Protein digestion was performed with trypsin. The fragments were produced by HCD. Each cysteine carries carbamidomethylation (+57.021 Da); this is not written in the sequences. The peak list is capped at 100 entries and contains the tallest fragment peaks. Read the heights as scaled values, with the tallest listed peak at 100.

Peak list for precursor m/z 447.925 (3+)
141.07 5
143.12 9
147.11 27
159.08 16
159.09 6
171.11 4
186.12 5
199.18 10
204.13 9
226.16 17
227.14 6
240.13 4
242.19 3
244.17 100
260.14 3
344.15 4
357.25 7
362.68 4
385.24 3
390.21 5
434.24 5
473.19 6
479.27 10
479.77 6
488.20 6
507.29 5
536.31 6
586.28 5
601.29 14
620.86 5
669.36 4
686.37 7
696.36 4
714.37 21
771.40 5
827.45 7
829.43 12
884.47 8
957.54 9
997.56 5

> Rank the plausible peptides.
TGLIKEDDLIPK
Estimated confidence: firm

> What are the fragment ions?
y(2) 244.17
y(1) 147.11
y(2)-H2O 226.16
b(2) 159.08
y(7) 829.43
y(8)++ 479.27
y(8) 957.54
internal GL-CO 143.12
y(3) 357.25
internal KEDD 488.20
y(2)-NH3 227.14
internal EDDL 473.19
b(2)-H2O 141.07
y(11)++ 620.86
internal DDL 344.15
internal GL 171.11
internal IK 242.19
b(4) 385.24

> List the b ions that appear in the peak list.
b2 and b4.

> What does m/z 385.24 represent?
m/z 385.24, ion b(4), the first 4 residues (TGLI), charge 1+.

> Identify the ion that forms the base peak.
That peak, m/z 244.17, is y(2): the last 2 residues (PK), charge 1+.

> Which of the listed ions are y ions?
y1, y2, y3, y7, y8 and y11.